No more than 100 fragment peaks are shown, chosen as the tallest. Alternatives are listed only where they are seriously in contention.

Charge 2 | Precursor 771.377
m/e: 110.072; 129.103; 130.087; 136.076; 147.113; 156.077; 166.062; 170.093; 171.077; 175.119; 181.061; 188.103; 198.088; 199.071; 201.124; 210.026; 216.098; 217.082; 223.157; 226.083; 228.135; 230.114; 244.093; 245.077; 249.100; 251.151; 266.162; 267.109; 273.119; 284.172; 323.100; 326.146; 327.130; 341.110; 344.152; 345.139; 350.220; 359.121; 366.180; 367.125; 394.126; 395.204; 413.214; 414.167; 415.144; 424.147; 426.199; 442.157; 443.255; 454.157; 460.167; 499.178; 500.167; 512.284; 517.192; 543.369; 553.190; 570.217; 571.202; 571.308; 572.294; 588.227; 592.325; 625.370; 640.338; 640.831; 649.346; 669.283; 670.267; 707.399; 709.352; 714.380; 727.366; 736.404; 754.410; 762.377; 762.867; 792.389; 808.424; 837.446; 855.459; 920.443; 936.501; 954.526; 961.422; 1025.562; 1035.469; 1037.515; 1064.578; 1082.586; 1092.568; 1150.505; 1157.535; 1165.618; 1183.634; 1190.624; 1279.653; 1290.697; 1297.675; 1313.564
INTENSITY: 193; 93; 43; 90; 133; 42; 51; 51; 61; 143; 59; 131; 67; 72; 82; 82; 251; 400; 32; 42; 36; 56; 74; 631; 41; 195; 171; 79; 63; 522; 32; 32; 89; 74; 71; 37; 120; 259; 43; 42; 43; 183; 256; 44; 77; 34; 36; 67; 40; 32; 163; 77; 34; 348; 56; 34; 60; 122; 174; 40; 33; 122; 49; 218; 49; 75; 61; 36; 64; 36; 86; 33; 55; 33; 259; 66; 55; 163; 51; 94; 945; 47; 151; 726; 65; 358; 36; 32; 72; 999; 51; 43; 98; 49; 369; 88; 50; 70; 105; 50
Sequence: DENTGAVTEIVEHK
Reliability: very strong, 99%
Close rivals: none
Elemental formula: C64H104N18O26; Cleavages seen: 12 of 13; Species: Streptomyces rimosus
Identified fragments: immonium H at 110.072 | y1-H2O at 129.103 | y1-NH3 at 130.087 | y1 at 147.113 | internal NT-CO at 188.103 | internal NT-H2O at 198.088 | internal VT at 201.124 | internal NT at 216.098 | a2 at 217.082 | internal EN-H2O at 226.083 | internal GAV at 228.135 | internal TGA at 230.114 | internal EN at 244.093 | b2 at 245.077 | internal EH-H2O at 249.100 | y2-H2O at 266.162 | internal EH at 267.109 | internal NTG at 273.119 | y2 at 284.172 | internal ENT-H2O at 327.130 | b3-H2O at 341.110 | internal ENT at 345.139 | b3 at 359.121 | internal VEH at 366.180 | y3-H2O at 395.204 | y3 at 413.214 | b4-H2O at 442.157 | b4 at 460.167 | b5-H2O at 499.178 | b5-NH3 at 500.167 | y4 at 512.284 | b5 at 517.192 | b6-H2O at 570.217 | b6-NH3 at 571.202 | b6 at 588.227 | y11^2 at 592.325 | y5 at 625.370 | y12-H2O^2 at 640.338 | y12-NH3^2 at 640.831 | y12^2 at 649.346 | b7-H2O at 669.283 | b7-NH3 at 670.267 | y6-H2O at 736.404 | y6 at 754.410 | precursor-H2O^2 at 762.377 | precursor-NH3^2 at 762.867 | y7-H2O at 837.446 | y7 at 855.459 | y8 at 954.526 | y9 at 1025.562 | y10-H2O at 1064.578 | y10 at 1082.586 | y11-H2O at 1165.618 | y11 at 1183.634 | y12 at 1297.675

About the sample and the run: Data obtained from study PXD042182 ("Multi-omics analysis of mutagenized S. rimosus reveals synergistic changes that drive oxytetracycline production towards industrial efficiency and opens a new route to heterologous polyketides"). In terms of species, the sample is from Streptomyces rimosus subsp. rimosus. Digestion of the proteins employed trypsin. Tandem mass spectra were obtained on Q Exactive HF. Peaks come from MaxQuant's processed lists, in which most multiply charged fragments are given as 1+.